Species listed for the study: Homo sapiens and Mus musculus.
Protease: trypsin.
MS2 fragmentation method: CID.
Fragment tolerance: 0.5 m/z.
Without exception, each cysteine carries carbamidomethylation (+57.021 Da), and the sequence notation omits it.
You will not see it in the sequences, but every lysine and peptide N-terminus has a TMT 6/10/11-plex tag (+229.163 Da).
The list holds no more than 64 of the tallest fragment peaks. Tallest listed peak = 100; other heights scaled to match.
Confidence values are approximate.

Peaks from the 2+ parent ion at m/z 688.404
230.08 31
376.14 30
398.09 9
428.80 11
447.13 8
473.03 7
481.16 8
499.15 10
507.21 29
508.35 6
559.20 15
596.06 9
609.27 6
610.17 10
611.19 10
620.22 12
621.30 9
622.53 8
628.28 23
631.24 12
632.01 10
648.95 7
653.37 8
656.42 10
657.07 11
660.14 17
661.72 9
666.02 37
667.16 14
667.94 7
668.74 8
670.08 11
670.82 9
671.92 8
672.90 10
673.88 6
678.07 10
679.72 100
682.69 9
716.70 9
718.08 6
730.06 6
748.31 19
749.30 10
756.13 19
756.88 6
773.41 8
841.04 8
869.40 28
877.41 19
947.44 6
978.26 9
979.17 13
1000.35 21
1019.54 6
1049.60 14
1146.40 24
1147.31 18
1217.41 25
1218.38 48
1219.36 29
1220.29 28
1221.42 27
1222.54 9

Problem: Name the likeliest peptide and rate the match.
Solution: PATEQLMK, near certain

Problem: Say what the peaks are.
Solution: 376.14 (y1) | 398.09 (b2) | 481.16 (b3-H2O) | 499.15 (b3) | 507.21 (y2) | 508.35 (y2 isotope) | 610.17 (b4-H2O) | 620.22 (y3) | 628.28 (b4) | 679.72 (precursor-H2O^2+) | 748.31 (y4) | 749.30 (y4 isotope) | 869.40 (b6) | 877.41 (y5) | 1000.35 (b7) | 1049.60 (y7)

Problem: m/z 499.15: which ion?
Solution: Ion: b3. m/z: 499.15. Corresponds to the first 3 residues (PAT), charge 1+.

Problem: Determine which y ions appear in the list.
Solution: y1, y2, y3, y4, y5 and y7.

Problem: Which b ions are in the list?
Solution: b2, b3, b4, b6 and b7.

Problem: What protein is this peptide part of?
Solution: TRAF2 and NCK-interacting protein kinase (TNIK, Q9UKE5, Homo sapiens), residues 278 to 285 (shared; other genes: 1).